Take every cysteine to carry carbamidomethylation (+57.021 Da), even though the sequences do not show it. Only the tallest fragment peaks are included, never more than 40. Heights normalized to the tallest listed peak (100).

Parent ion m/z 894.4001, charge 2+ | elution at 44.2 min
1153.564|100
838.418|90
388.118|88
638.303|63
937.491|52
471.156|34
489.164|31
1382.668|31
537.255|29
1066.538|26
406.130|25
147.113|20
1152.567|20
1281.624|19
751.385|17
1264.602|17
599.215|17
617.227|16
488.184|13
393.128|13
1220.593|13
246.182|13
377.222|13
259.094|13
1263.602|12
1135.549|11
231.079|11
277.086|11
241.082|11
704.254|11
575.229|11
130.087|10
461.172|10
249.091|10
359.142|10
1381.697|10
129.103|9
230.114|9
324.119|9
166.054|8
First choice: EEM[Oxidation]TQSQ[Deamidated]VSITCMVK
How sure: confident
Modified residues: oxidation on M3 and deamidation on Q7
Elemental formula: C71H122N18O29S3
Monoisotopic mass: 1786.7787 Da
Error: +3.9 ppm
Explained intensity: 84%
Matched peaks: y10+ = 1153.56, y7+ = 838.42, b3-H2O+ = 388.12, y5+ = 638.30, y8+ = 937.49, b4-H2O+ = 489.16, y12+ = 1382.67, y4+ = 537.26, y9+ = 1066.54, b3+ = 406.13, y1+ = 147.11, y11+ = 1281.62, y6+ = 751.39, y11-NH3+ = 1264.60, b5-H2O+ = 617.23, internal TCM = 393.13, y2+ = 246.18, y3+ = 377.22, b2+ = 259.09, y11-H2O+ = 1263.60, y10-H2O+ = 1135.55, internal M[Oxidation]T-H2O = 231.08, internal EM[Oxidation] = 277.09, b2-H2O+ = 241.08, b6-H2O+ = 704.25, y1-NH3+ = 130.09, internal M[Oxidation]T = 249.09, y1-H2O+ = 129.10, internal TQ = 230.11

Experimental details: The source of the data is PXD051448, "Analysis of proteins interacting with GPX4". Species sampled: Homo sapiens. Experimental condition: strain: HEK293T; material: cell lysate; genotype: overexpression of Flag-GPX4; extract: anti-Flag immunoprecipitation. Peptides were produced with trypsin as the protease. Fragmentation: HCD; instrument: LTQ Orbitrap.